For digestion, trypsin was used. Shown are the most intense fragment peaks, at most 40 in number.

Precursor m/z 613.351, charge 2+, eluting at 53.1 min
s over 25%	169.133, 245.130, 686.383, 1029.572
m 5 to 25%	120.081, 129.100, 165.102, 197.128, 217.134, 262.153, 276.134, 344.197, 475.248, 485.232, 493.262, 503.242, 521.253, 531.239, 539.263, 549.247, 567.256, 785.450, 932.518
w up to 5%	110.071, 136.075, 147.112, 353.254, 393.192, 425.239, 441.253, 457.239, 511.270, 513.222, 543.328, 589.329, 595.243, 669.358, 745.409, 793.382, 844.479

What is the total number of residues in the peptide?
The peptide is 11 residues long.

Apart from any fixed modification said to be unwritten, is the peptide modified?
No, none to report.

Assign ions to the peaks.
262.153 y2+ | 589.329 y5+ | 686.383 y6+ | 785.450 y7+ | 932.518 y8+ | 1029.572 y9+ | 197.128 b2+ | 441.253 b4+ | 669.358 y6-NH3+ | 169.133 a2+ | 217.134 int. PF-CO | 245.130 int. PF | 344.197 int. VPF | 425.239 int. PVLD | 120.081 imm(F)

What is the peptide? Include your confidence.
PVPFVPVLDSR (confidence 99%)

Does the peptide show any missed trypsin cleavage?
None.

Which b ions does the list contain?
b2 and b4.

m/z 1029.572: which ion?
What appears at m/z 1029.572 is y9+, namely the last 9 residues (PFVPVLDSR), charge 1+.